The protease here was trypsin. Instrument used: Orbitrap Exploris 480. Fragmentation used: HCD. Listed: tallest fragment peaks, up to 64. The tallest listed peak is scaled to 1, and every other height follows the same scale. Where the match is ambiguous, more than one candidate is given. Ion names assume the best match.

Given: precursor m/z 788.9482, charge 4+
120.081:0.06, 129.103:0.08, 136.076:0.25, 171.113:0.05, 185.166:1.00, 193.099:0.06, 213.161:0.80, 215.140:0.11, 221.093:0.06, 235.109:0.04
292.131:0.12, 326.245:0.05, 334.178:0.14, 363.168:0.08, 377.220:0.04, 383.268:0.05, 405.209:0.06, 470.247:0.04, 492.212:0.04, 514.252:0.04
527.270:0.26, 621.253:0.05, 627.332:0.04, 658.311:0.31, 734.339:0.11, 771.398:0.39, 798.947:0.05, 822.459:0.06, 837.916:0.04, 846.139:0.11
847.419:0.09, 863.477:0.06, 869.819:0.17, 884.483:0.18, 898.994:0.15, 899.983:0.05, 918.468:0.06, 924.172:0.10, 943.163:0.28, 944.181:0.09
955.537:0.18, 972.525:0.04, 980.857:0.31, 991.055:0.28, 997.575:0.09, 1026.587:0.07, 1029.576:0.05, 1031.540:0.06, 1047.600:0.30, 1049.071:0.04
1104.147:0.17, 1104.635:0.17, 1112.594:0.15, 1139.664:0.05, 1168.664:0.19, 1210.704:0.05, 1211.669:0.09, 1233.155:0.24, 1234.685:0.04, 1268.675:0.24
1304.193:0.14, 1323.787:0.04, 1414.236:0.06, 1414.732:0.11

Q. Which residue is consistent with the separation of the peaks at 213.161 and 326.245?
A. The step is 113.084; leucine or isoleucine (L/I) has residue mass 113.084 and matches it.

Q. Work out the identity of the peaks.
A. y4 470.247 | y5 +G 527.270 | y6 +M 658.311 | y7 +I 771.398 | y8 +I 884.483 | y9 +L 997.575 | y10 +D 1112.594 | y11 +V 1211.669 | y14^2 +KEK 798.947 | y15^2 +E 863.477 | y16^2 +A 898.994 | y17^2 +L 955.537 | y18^2 +A 991.055 | y19^2 +L 1047.600 | y20^2 +I 1104.147 | y21^2 +E 1168.664 | y22^3 +E 822.459 | y23^3 +A 846.139 | y24^3 +A 869.819 | y25^3 +Y 924.172 | y26^3 +G 943.163 | y27^3 +I 980.857 | b2 +IV 213.161 | b3 +I 326.245 | b4 +G 383.268 | a2 185.166 | int IG 171.113 | int GY-CO 193.099 | int GY 221.093 | int YA 235.109 | int GYA 292.131 | int IGY 334.178 | int GYAA 363.168 | imm Y 136.076

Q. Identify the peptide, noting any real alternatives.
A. IVIGYAAEEILALAEKEKVDLIIMGTHGR
Reliability: 99%

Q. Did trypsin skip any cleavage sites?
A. Count: 2. Location: after K16 and K18.

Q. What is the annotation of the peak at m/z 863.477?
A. You are looking at y15^2 at m/z 863.477, which corresponds to the last 15 residues (EKEKVDLIIMGTHGR), charge 2+.

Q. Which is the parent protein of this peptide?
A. Universal stress protein (DVU_1030, Q72D99, Nitratidesulfovibrio vulgaris), residues 89 to 117.

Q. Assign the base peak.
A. m/z 185.166 corresponds to a2, i.e. the first 2 residues (IV), charge 1+, minus CO.